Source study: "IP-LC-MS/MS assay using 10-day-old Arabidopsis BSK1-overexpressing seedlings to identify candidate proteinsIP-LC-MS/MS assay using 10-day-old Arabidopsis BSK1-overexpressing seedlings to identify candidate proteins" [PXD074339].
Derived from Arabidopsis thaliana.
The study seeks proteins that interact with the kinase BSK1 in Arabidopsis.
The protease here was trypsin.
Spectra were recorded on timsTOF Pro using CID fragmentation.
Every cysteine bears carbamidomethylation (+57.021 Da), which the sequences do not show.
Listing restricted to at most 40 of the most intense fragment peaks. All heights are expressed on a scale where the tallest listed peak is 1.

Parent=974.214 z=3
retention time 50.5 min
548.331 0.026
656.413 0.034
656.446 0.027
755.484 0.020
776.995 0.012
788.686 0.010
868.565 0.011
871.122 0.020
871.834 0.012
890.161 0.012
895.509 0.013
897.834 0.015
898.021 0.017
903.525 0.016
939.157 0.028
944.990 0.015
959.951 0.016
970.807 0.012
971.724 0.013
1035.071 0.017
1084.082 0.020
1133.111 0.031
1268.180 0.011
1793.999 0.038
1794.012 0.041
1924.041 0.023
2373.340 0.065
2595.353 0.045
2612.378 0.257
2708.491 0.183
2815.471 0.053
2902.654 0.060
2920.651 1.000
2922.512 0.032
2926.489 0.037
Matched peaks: {"548.33": "b5", "656.41": "y6", "755.48": "y7", "868.57": "y8", "898.02": "y16++", "1133.11": "b21++", "1924.04": "b18", "2373.34": "y22", "2708.49": "y25", "2920.65": "precursor"}
Interpretation: VIPHTPAPGQKPITLEDEELVPSALIR (prob. 60%)
Neutral mass: 2919.620 Da